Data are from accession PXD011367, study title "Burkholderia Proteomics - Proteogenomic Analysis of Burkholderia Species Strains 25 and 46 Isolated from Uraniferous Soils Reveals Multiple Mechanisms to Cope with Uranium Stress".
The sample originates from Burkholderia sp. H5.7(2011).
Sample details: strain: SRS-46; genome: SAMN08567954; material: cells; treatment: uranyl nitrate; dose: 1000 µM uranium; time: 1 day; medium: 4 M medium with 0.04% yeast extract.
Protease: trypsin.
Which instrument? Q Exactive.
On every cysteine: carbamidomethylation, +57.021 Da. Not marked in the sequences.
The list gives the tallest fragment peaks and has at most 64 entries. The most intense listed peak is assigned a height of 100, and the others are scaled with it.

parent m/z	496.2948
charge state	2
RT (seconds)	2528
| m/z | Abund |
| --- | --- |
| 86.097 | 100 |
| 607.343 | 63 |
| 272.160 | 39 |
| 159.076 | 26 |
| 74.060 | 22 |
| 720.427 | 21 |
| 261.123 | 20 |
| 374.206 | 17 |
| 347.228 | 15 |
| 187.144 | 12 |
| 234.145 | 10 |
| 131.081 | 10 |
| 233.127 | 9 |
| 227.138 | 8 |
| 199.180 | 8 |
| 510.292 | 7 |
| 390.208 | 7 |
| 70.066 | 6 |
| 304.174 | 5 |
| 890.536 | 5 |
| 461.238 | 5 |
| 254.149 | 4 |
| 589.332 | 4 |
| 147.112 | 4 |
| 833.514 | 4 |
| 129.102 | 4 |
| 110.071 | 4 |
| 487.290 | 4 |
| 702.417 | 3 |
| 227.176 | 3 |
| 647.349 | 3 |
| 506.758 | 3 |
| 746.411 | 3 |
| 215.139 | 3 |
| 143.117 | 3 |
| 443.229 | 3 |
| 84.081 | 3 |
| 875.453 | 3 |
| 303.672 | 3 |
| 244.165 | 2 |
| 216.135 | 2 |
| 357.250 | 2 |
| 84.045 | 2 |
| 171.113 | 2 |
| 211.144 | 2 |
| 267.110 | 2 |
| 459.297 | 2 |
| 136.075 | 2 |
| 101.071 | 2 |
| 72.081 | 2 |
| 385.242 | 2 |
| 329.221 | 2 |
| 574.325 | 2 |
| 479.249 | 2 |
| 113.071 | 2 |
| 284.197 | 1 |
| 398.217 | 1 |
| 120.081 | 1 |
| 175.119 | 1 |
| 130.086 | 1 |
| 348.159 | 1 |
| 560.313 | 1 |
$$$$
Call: TGLLPYLSK
Certainty: secure, 99%
Modifications: none
Elemental formula: C47H78N10O13
Share of listed intensity explained: 86%
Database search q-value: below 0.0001
Order not shown by the fragments: none
Ion assignments: 86.097 [immonium L/I] | 607.343 [y5] | 272.160 [b3] | 159.076 [b2] | 74.060 [a1] | 720.427 [y6] | 261.123 [PY internal] | 374.206 [LPY internal] | 347.228 [y3] | 234.145 [y2] | 131.081 [a2] | 233.127 [PY-CO internal] | 199.180 [LL-CO internal] | 510.292 [y4] | 70.066 [immonium P] | 304.174 [y5²⁺] | 890.536 [y8] | 461.238 [PYLS internal] | 254.149 [b3-H2O] | 589.332 [y5-H2O] | 147.112 [y1] | 833.514 [y7] | 129.102 [y1-H2O] | 487.290 [p-H2O²⁺] | 702.417 [y6-H2O] | 227.176 [LL internal] | 143.117 [GL-CO internal] | 84.081 [immonium K-NH3] | 244.165 [a3] | 216.135 [y2-H2O] | 357.250 [a4] | 171.113 [GL internal] | 211.144 [LP internal] | 136.075 [immonium Y] | 385.242 [b4] | 329.221 [y3-H2O] | 284.197 [GLL internal] | 130.086 [y1-NH3]